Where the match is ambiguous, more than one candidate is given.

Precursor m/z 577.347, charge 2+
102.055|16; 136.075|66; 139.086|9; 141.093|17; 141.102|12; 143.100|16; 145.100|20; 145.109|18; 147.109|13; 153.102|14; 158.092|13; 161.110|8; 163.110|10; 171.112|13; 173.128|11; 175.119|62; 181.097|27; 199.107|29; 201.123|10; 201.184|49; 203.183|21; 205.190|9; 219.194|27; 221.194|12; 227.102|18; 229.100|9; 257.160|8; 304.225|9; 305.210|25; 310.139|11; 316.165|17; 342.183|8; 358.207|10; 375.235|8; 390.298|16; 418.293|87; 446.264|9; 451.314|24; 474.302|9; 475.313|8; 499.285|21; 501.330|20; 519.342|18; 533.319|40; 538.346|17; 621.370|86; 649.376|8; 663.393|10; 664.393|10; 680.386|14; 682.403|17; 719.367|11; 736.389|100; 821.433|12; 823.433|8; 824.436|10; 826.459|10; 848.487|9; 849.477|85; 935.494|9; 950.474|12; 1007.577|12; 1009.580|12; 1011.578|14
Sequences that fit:
1) (+304.21)-IN(+0.98)FVTVR (confident)
PTMs: an iTRAQ 8-plex tag on the N-terminus and deamidation on N2
Molecular formula: C46[13C]7H88N13[15N]O14
Theoretical neutral mass: 1152.6810 Da
Intensity explained: 36%
Bonds covered: 5 of 6
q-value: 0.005
Neutral mass: 1152.679 Da
Residues the ladder does not order: T5-V6
Labelled peaks: y1-NH3+ at 158.092; y1+ at 175.119; y2-NH3+ at 257.160; intact tag at 305.210; y3-NH3+ at 358.207; y3+ at 375.235; a1+ at 390.298; b1+ at 418.293; y4+ at 474.302; b2+ at 533.319; y5+ at 621.370; b3+ at 680.386; y6-NH3+ at 719.367; y6+ at 736.389

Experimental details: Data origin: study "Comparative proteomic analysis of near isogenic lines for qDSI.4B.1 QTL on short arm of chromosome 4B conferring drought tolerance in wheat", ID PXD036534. The sample was taken from Triticum aestivum. Enzyme used for proteolysis: trypsin. Instrument for these spectra: Q Exactive HF.